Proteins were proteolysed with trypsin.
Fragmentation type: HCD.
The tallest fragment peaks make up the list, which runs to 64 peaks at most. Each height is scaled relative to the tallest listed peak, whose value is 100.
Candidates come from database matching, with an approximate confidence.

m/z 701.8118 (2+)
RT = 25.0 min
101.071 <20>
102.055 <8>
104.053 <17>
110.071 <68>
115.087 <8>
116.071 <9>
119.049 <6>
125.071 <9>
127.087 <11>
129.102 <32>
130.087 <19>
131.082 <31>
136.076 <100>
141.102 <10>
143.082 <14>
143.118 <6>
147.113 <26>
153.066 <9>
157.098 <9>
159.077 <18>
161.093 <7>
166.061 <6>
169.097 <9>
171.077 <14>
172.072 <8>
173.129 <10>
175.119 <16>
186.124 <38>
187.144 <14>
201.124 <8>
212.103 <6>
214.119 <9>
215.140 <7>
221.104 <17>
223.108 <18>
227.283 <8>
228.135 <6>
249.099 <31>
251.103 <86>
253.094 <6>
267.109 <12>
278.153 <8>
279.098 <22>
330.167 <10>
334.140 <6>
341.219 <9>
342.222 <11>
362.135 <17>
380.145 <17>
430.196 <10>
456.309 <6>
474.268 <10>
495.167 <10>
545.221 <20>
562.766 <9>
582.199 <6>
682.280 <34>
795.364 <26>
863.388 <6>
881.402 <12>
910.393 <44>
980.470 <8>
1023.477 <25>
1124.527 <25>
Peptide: DYTLDIHDEN[Ammonia-loss]GK, probability 70%
Neutral mass: 1401.609 Da
Marked peaks: 102.055: immonium E, 110.071: immonium H, 129.102: y1-H2O, 130.087: y1-NH3, 136.076: immonium Y, 147.113: y1, 186.124: y2-H2O, 187.144: int(TL-CO), 215.140: int(TL), 251.103: a2, 253.094: int(HD), 279.098: b2, 330.167: int(TLD), 362.135: b3-H2O, 380.145: b3, 430.196: y4, 545.221: y5, 562.766: y10^2+, 682.280: y6, 795.364: y7, 910.393: y8, 1023.477: y9, 1124.527: y10